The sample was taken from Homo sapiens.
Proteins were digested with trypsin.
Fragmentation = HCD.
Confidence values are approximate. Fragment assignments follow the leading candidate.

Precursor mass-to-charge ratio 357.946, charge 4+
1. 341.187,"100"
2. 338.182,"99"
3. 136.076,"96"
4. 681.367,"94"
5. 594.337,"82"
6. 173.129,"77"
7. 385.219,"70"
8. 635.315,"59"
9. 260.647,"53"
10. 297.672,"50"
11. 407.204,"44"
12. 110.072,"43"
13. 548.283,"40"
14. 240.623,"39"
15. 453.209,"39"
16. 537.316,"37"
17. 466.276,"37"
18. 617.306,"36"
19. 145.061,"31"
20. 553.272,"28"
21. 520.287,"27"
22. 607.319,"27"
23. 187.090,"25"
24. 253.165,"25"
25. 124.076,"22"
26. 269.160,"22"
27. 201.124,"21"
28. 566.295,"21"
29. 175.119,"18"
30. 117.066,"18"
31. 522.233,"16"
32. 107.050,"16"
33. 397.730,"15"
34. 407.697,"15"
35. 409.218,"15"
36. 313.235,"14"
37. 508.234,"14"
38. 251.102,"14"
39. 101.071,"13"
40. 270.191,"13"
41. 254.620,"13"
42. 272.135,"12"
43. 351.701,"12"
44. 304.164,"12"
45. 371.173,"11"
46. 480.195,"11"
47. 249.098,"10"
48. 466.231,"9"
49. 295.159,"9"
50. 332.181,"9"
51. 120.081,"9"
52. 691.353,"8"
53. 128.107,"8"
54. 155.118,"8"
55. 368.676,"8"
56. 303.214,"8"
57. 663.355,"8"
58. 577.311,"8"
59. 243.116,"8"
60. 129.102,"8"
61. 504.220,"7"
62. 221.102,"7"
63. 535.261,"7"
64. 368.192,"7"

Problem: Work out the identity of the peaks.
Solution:
y2 +RK 303.21
y3 +Y 466.28
y4 +A 537.32
y4(2+) 269.16
y5 +G 594.34
y5(2+) 297.67
y6 +S 681.37
y6(2+) 341.19
y7(2+) +L 397.73
b2 +IR 270.19
b3 +D 385.22
b4 +Y 548.28
b5 +S 635.32
y1-18 129.10
y4-17 520.29
y4-17(2+) 260.65
y5-17 577.31
y6-18 663.36
y6-18(2+) 332.18
b2-17 253.17
b3-17 368.19
b5-18 617.31
b7-18(2+) 409.22
a5 607.32
SG-28 internal 117.07
SG internal 145.06
SL-28 internal 173.13
SL internal 201.12
YS internal 251.10
RD internal 272.14
RDYS internal 522.23
Imm-Y 136.08

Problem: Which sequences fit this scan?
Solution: IRDYSLSGAYRK
Chance of being right: 99%

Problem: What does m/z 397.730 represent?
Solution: Peak at m/z 397.730, assigned y7(2+): the last 7 residues (LSGAYRK), charge 2+.

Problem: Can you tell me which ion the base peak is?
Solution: m/z 341.187 is identified as y6(2+), representing the last 6 residues (SGAYRK), charge 2+.